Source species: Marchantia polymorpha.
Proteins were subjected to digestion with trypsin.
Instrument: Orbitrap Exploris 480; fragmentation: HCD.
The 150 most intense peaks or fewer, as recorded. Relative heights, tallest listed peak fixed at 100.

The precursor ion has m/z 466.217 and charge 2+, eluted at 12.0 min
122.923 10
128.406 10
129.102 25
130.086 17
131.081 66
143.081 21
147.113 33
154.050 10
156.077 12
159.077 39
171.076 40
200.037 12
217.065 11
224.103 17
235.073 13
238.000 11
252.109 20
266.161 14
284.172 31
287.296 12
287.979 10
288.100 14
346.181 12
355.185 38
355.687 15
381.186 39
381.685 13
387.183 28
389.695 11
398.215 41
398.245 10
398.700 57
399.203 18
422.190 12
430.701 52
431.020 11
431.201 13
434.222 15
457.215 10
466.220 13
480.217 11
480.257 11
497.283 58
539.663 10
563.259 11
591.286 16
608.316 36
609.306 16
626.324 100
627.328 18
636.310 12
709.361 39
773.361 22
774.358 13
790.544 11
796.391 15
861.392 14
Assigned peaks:
129.102  y_1-H2O
130.086  y_1-NH3
131.081  a_2
147.113  y_1
159.077  b_2
217.065  internal SM[+15.9949]-H2O
235.073  internal SM[+15.9949]
252.109  internal NH
266.161  y_2-H2O
284.172  y_2
288.100  b_3-H2O
355.185  y_6-CH4SO(2+)
355.687  y_6-CH4SO(2+) 13C
381.186  y_3-NH3
387.183  y_6(2+)
398.215  y_3
398.700  y_7-CH4SO(2+)
399.203  y_7-CH4SO(2+) 13C
422.190  y_7-NH3(2+)
430.701  y_7(2+)
431.201  y_7(2+) 13C
434.222  prec-CH4SO(2+)
457.215  prec-H2O(2+)
466.220  prec(2+)
480.217  internal EVNH
480.257  y_4-NH3
497.283  y_4
608.316  y_5-H2O
626.324  y_5
627.328  y_5 13C
709.361  y_6-CH4SO
773.361  y_6
774.358  y_6 13C
796.391  y_7-CH4SO
Ranking:
1. ASM[+15.9949]EVNHK - confident
Formula: C37H62N12O14S
Calculated monoisotopic mass: 930.4229 Da
Explained intensity: 76%
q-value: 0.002
Neutral mass: 930.419 Da
Specificity: one end was not made by the enzyme
Order not shown by the fragments: none